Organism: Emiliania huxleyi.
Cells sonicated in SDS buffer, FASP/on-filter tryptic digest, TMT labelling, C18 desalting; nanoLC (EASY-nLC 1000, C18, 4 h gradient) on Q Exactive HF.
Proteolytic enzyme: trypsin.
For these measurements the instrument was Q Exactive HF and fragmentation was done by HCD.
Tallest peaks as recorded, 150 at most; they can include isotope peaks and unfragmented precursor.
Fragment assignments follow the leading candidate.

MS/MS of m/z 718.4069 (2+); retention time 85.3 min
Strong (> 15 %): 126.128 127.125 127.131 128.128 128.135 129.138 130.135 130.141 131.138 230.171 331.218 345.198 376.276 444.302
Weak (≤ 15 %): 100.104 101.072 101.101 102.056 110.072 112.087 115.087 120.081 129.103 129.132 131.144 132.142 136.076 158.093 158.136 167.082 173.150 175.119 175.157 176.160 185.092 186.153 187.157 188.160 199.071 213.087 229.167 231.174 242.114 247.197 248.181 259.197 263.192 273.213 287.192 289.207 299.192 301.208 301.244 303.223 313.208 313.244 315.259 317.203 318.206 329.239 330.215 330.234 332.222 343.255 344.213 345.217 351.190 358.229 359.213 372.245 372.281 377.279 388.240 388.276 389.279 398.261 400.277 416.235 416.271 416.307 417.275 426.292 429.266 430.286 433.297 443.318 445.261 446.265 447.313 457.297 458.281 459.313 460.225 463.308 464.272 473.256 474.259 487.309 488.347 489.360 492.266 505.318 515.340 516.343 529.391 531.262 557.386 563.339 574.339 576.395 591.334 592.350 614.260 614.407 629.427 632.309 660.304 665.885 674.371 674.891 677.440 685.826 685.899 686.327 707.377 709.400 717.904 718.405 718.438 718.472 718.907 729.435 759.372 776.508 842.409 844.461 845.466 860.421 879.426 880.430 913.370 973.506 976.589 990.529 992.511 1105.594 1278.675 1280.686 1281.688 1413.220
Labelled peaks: y2 +K(tmt)S = 463.308; y3 +E = 592.350; y4 +D = 707.377; y6 +GD = 879.426; y7 +L = 992.511; y8 +L = 1105.594; b1 +(tmt)-T = 331.218; b2 +L = 444.302; b3 +L = 557.386; b4 +G = 614.407; b5 +D = 729.435; b6 +D = 844.461; b7 +E = 973.506; b8^2 +K(tmt) = 665.885; y3-H2O = 574.339; b2-H2O = 426.292; a1 = 303.223; a2 = 416.307; a3 = 529.391; precursor-H2O^2 = 709.400; precursor^2 = 718.405; E immonium = 102.056; intact tag = 230.171; reporter = 126.128; reporter = 127.125; reporter = 127.131; reporter = 128.128; reporter = 128.135; reporter = 129.132; reporter = 129.138; reporter = 130.135; reporter = 130.141; reporter = 131.138; reporter = 131.144; reporter 13C = 132.142; intact tag 13C = 231.174; b1 13C = 332.222; precursor^2 13C = 718.907; b6 13C = 845.466; y6 13C = 880.430
Best candidate: (tmt)-TLLGDDEK(tmt)S 0.99
Mods: a TMT 6/10/11-plex tag on the N-terminus and a TMT 6/10/11-plex tag on K8; Elemental formula: C56[13C]8H108N12[15N]2O22; Theoretical neutral mass: 1434.7972 Da; Precursor mass error: +1.4 ppm; Share of listed intensity explained: 68%; Backbone bonds with an ion: 8 of 8; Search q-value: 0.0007; Order not fixed by the main ion series: none